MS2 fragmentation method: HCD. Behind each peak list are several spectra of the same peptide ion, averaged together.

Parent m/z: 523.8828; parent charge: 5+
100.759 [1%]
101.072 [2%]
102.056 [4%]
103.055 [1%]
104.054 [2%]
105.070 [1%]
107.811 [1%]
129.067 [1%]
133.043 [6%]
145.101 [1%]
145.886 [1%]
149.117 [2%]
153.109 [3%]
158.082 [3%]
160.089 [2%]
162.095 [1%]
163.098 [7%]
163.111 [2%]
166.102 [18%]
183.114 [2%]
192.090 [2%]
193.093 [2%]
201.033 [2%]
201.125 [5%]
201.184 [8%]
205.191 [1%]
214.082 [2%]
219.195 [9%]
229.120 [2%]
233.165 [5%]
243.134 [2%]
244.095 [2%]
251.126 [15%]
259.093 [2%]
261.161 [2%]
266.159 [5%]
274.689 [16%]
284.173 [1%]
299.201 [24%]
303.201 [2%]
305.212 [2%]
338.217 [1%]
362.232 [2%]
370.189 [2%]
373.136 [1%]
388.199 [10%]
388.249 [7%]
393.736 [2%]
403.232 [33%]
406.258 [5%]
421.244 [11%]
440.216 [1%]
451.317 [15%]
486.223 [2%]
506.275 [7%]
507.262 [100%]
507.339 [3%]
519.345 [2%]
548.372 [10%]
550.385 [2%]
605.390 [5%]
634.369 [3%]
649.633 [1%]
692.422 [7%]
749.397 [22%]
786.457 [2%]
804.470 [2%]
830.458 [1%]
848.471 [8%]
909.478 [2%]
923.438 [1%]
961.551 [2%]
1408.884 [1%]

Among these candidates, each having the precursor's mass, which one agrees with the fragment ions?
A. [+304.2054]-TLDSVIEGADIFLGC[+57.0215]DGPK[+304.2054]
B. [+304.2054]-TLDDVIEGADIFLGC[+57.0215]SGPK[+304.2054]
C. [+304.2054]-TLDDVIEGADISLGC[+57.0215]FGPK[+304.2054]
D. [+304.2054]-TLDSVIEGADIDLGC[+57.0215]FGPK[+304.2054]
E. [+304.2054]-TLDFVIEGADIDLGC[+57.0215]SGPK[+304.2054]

B - [+304.2054]-TLDDVIEGADIFLGC[+57.0215]SGPK[+304.2054]. Matches (b and y ions) = 8 for A, 13 for B, 11 for C, 8 for D and 10 for E.

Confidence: 0.99
Fragment matches: 451.317 y1 | 548.372 y2 | 274.689 y2++ | 605.390 y3 | 303.201 y3++ | 692.422 y4 | 909.478 y6 | 406.258 b1 | 519.345 b2 | 634.369 b3 | 749.397 b4 | 848.471 b5 | 961.551 b6 | 830.458 b5-H2O | 244.095 internal GAD | 373.136 internal EGAD | 102.056 immonium E | 133.043 immonium C(cam) | 305.212 cleaved tag